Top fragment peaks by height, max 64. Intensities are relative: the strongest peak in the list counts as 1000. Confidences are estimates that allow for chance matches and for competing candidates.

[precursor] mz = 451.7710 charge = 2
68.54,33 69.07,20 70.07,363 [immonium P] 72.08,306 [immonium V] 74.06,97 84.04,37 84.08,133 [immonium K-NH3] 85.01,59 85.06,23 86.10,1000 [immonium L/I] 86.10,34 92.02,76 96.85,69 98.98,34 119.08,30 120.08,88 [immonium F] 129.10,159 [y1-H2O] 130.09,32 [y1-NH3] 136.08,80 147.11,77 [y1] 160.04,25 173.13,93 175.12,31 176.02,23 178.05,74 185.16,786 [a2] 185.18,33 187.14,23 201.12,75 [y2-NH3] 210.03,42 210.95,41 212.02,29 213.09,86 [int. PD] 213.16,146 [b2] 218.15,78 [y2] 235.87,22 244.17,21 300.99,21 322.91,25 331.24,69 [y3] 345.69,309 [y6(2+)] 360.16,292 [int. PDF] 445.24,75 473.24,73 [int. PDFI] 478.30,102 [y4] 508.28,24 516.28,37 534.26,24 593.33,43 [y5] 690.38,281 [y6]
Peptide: IVPDFIAK
Probability correct: 99%
Chemical formula: C44H71N9O11 | Calculated monoisotopic mass: 901.5273 Da | Cleavages seen: 6 of 7 | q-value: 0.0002 | Stretches of unproven order: I1-V2

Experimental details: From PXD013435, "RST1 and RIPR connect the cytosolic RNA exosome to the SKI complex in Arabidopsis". The sample material stems from Arabidopsis thaliana. Conditions of this sample: strain: Col-0; material: flower buds. The peptides result from digestion with trypsin. MS instrument: Q Exactive.